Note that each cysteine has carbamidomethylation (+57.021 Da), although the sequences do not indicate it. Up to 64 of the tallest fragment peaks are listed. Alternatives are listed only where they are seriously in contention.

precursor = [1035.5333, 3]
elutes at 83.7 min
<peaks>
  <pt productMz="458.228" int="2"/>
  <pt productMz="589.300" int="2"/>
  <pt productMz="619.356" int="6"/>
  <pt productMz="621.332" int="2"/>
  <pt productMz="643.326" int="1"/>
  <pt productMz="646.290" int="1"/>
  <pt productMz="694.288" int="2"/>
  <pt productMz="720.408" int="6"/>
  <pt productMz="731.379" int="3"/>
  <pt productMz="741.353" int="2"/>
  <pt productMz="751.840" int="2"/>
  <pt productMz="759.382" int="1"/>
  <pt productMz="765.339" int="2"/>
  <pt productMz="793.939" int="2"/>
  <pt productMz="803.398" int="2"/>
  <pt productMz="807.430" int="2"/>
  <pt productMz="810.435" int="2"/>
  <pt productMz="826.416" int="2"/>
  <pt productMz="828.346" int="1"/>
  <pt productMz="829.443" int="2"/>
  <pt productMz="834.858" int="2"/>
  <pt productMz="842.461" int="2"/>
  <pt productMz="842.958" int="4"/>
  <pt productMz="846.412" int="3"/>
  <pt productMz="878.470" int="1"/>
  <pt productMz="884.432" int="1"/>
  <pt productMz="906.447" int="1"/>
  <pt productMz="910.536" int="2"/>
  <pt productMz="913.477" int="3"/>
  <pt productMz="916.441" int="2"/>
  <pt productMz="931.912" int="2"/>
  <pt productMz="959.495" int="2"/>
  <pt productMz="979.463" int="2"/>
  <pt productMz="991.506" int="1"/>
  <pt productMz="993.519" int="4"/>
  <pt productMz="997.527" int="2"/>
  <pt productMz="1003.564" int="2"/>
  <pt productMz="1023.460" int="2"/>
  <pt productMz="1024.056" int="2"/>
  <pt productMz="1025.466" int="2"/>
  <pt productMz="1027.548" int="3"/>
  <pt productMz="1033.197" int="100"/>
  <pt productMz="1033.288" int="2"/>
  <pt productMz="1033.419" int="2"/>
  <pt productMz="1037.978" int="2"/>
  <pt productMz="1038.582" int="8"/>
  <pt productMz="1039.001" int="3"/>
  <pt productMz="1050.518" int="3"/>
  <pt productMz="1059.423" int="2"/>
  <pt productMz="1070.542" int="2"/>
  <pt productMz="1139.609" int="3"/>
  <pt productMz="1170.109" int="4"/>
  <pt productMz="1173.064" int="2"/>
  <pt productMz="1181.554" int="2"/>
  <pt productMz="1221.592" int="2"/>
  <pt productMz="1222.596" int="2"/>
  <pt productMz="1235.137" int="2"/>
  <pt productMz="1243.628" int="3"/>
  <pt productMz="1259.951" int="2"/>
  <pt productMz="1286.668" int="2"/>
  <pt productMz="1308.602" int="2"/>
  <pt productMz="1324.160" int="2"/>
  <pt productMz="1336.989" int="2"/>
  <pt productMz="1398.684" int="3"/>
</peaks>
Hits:
* KPEVADMILPLFIESLEEGDASTPSFLR, probability 85%
* something unlisted, probability 15%
Monoisotopic mass: 3103.5788 Da
Error: -0.2 ppm
Explained intensity: 13%
Bond coverage: 9 of 27
Order taken from the database: K1-L9, P10-S15, P24-R28
Explained peaks: y5 = 619.356, y12-17^2 = 646.290, y6 = 720.408, y7 = 807.430, b15^2 = 842.461, y8 = 878.470, y9 = 993.519, b9 = 997.527, y10 = 1050.518, b23^2 = 1243.628, y12 = 1308.602

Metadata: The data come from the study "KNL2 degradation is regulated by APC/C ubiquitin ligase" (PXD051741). The biological source of the sample is Arabidopsis thaliana. The sample: extract: IgG bead affinity purification, in-gel tryptic digest. Peptides were generated by digestion with trypsin. MS instrument: maXis.